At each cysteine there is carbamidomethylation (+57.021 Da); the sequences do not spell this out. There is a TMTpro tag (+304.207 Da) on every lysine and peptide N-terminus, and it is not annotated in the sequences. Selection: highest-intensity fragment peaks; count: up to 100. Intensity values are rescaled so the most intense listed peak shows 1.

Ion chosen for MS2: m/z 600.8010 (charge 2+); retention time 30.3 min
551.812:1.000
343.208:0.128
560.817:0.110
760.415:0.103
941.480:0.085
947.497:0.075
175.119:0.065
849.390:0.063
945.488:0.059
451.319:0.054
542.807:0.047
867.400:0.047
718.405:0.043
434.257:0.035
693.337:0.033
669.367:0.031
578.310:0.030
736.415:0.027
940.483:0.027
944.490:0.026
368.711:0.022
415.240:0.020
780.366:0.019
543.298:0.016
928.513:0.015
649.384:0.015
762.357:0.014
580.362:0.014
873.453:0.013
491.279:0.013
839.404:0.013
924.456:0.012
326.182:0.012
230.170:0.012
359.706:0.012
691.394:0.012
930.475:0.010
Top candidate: EGSLS(ph)PAR
Probability: 0.99
Modified residues: phosphorylation on S5
Precursor error: +0.2 ppm
Intensity explained: 62%
Protein: F-box only protein 42 (FBXO42, Q6P3S6)
Location: 425-432
Observed mass: 1199.587 Da
Order taken from the database: P6-A7
Ion assignments: 175.119 [y1+], 326.182 [y3-NH3+], 343.208 [y3+], 434.257 [b1+], 491.279 [b2+], 551.812 [parent-H3PO4++], 578.310 [b3+], 669.367 [y7-H3PO4+], 691.394 [b4+], 760.415 [b5-H3PO4+], 928.513 [b7-H3PO4+]

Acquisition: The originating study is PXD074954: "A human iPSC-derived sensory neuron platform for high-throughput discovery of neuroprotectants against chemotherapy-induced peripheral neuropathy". The sample is from Homo sapiens. Recorded for this sample: run type: fraction series; extract: Fe-NTA phosphopeptide enrichment; fraction: 7. The proteins underwent trypsin digestion. The measurements used Orbitrap Ascend as the mass spectrometer and HCD for fragmentation.